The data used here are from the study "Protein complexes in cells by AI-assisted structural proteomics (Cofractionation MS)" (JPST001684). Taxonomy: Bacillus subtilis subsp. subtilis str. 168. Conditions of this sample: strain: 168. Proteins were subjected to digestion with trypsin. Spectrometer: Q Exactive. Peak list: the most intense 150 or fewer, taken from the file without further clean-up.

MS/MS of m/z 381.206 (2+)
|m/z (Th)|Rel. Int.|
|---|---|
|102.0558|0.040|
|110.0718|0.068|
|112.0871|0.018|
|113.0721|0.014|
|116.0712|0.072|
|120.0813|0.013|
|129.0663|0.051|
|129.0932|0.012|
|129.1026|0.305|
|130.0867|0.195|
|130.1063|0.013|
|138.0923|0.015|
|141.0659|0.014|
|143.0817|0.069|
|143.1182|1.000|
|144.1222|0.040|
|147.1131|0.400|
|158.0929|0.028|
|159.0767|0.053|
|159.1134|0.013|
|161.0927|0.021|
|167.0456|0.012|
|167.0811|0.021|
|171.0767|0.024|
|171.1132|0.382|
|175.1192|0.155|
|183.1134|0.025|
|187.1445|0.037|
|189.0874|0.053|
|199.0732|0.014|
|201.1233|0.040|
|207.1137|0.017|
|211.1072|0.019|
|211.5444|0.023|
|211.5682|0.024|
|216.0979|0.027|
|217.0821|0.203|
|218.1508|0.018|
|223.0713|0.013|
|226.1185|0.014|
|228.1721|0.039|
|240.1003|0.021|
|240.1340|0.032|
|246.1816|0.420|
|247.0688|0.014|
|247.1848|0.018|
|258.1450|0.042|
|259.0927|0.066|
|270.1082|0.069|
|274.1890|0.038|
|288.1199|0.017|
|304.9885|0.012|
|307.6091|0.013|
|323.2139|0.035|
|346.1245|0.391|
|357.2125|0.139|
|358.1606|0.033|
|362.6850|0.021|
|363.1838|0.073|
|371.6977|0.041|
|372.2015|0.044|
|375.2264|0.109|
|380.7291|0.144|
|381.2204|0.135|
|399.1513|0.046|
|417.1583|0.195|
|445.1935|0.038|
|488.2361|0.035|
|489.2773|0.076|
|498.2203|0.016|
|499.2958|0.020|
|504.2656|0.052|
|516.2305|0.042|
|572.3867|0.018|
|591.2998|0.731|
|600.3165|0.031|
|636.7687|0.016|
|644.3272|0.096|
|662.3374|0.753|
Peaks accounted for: y1 +K 147.1131; y2 +V 246.1816; y3 +E 375.2264; y4 +E 504.2656; y5 +S 591.2998; y6 +A 662.3374; b2 +VA 171.1132; b3 +S 258.1450; b5 +EE 516.2305; y1-H2O 129.1026; y1-NH3 130.0867; y2-H2O 228.1721; y3-H2O 357.2125; y6-H2O 644.3272; b3-H2O 240.1340; b5-H2O 498.2203; a2 143.1182; a5 488.2361; prec-H2O++ 372.2015; int. AS-H2O 141.0659; int. AS 159.0767; int. SE-CO 189.0874; int. SE-H2O 199.0732; int. SE 217.0821; int. EE 259.0927; int. ASE-H2O 270.1082; int. ASE 288.1199; int. SEE 346.1245; int. EEV 358.1606; int. SEEV 445.1935; E immonium 102.0558; y1-H2O iso1 130.1063; a2 iso1 144.1222; y2 iso1 247.1848
Plausible peptides: {"VASEEVK": "99%"}
Chemical formula: C32H56N8O13 | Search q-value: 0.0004 | Neutral mass: 760.397 Da